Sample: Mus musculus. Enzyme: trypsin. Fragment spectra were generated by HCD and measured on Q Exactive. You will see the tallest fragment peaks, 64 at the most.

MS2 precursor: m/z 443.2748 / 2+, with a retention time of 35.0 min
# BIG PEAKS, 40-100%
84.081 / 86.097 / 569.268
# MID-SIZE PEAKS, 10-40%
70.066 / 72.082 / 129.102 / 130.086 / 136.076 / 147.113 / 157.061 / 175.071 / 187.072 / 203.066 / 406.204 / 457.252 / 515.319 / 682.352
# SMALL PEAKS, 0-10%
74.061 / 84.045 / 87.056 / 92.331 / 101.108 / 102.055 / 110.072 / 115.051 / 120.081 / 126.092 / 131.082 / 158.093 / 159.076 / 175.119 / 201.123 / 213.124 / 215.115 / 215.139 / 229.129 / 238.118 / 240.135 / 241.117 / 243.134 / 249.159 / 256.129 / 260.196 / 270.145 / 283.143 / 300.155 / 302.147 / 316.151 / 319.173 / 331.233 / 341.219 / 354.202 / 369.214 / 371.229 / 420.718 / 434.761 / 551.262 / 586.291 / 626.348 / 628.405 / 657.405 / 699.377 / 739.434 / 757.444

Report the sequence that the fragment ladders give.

Given a precursor m/z of 443.2748 and a charge of 2+, the neutral mass equals 884.535 Da.

We read the y series from the C-terminus, starting from water plus a proton (19.018):
y1 147.113: +128.095 = K
y2 260.196: +113.083 = L/I
y3 331.233: +71.037 = A
y5 515.319: +184.086 = a gap that fits P + S (order open)
y6 628.405: +113.086 = L/I
y7 757.444: +129.039 = E
Spacing between the final y ion and MH+: 128.10 = K

The b ions, taken from the N-terminus, build up from a proton (1.007):
b? 371.229: +370.222 = a gap, left open
b? 626.348: +255.119 = a gap, left open
b? 739.434: +113.086 = L/I
The whole peptide (MH+ - H2O) lies 128.10 above the last b ion, matching K

Sequence with mass gaps: KEL<184.086>ALK. Any L could be I.

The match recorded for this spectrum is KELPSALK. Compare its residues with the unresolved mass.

184.086 = PS (calculated 184.085)
The peptide's calculated mass is 884.533 Da.

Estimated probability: 99%
Peak assignments:
y_1 147.113
y_2 260.196
y_3 331.233
y_5 515.319
y_6 628.405
y_7 757.444
b_3 371.229
b_6 626.348
b_7 739.434
y_1-H2O 129.102
y_1-NH3 130.086
y_4-NH3 2+ 201.123
y_5-H2O 2+ 249.159
b_2-H2O 240.135
b_2-NH3 241.117
b_3-NH3 354.202
a_1 101.108
prec-NH3 2+ 434.761
int PSA-H2O 238.118
int PSA 256.129
int LPSA 369.214
Imm-P 70.066
Imm-E-H2O 84.045
Imm-K-NH3 84.081
Imm-L/I 86.097
Imm-E 102.055
Further peaks fit a co-eluting peptide: SDLYSSGR/2 at m/z 442.71, with y_1 175.119, b_2 203.066, b_3 316.151, y_3 319.173, y_4 406.204, y_5 569.268, y_6 682.352